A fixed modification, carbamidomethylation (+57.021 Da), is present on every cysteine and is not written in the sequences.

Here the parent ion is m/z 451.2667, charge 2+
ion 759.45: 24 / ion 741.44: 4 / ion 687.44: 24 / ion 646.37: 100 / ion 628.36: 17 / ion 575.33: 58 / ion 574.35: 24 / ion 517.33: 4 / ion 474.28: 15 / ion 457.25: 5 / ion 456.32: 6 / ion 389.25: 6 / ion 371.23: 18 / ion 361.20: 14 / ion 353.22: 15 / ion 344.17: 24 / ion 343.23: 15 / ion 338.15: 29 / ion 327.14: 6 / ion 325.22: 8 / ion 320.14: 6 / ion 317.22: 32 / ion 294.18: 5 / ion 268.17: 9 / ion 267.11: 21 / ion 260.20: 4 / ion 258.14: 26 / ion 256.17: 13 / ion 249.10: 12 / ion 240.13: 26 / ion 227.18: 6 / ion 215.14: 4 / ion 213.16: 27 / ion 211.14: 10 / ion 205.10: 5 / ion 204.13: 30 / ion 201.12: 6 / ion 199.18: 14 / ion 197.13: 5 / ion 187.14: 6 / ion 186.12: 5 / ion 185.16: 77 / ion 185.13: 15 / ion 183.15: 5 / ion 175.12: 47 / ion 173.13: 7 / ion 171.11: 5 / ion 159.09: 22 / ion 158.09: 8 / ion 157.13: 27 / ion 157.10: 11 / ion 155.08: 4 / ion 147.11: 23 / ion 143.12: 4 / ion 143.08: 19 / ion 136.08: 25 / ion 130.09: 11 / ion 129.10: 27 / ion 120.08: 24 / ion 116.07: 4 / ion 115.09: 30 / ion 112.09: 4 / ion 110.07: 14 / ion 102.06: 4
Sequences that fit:
1) AAIATLWR - 99%
Mods: none; Monoisotopic mass: 900.5181 Da; Share of listed intensity explained: 38%; Bonds covered: 6 of 7; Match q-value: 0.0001; Observed mass: 900.519 Da; Residues whose order the peaks leave open: none
Peak annotations:
ion 759.45: 24 (y(6)) / ion 741.44: 4 (y(6)-H2O) / ion 687.44: 24 (none) / ion 646.37: 100 (y(5)) / ion 628.36: 17 (y(5)-H2O) / ion 575.33: 58 (y(4)) / ion 574.35: 24 (none) / ion 517.33: 4 (none) / ion 474.28: 15 (y(3)) / ion 457.25: 5 (y(3)-NH3) / ion 456.32: 6 (none) / ion 389.25: 6 (none) / ion 371.23: 18 (y(6)-H2O²⁺) / ion 361.20: 14 (y(2)) / ion 353.22: 15 (none) / ion 344.17: 24 (y(2)-NH3) / ion 343.23: 15 (none) / ion 338.15: 29 (none) / ion 327.14: 6 (none) / ion 325.22: 8 (none) / ion 320.14: 6 (none) / ion 317.22: 32 (none) / ion 294.18: 5 (none) / ion 268.17: 9 (none) / ion 267.11: 21 (none) / ion 260.20: 4 (none) / ion 258.14: 26 (none) / ion 256.17: 13 (b(3)) / ion 249.10: 12 (none) / ion 240.13: 26 (none) / ion 227.18: 6 (none) / ion 215.14: 4 (none) / ion 213.16: 27 (none) / ion 211.14: 10 (none) / ion 205.10: 5 (none) / ion 204.13: 30 (none) / ion 201.12: 6 (none) / ion 199.18: 14 (none) / ion 197.13: 5 (none) / ion 187.14: 6 (none) / ion 186.12: 5 (none) / ion 185.16: 77 (none) / ion 185.13: 15 (none) / ion 183.15: 5 (none) / ion 175.12: 47 (y(1)) / ion 173.13: 7 (none) / ion 171.11: 5 (none) / ion 159.09: 22 (imm. W) / ion 158.09: 8 (y(1)-NH3) / ion 157.13: 27 (none) / ion 157.10: 11 (none) / ion 155.08: 4 (none) / ion 147.11: 23 (none) / ion 143.12: 4 (none) / ion 143.08: 19 (b(2)) / ion 136.08: 25 (none) / ion 130.09: 11 (none) / ion 129.10: 27 (none) / ion 120.08: 24 (none) / ion 116.07: 4 (none) / ion 115.09: 30 (a(2)) / ion 112.09: 4 (imm. R-NH3) / ion 110.07: 14 (none) / ion 102.06: 4 (none)

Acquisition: In terms of species, the sample is from Neurospora crassa. Sample details: strain: FGSC 2489; genotype: wild type; medium: Vogel's salts, pre-grown on 2% sucrose; treatment: glucomannodextrins; dose: 2 mM; time: 2 minute. Proteins were subjected to digestion with trypsin. Note that the instrument was Q Exactive.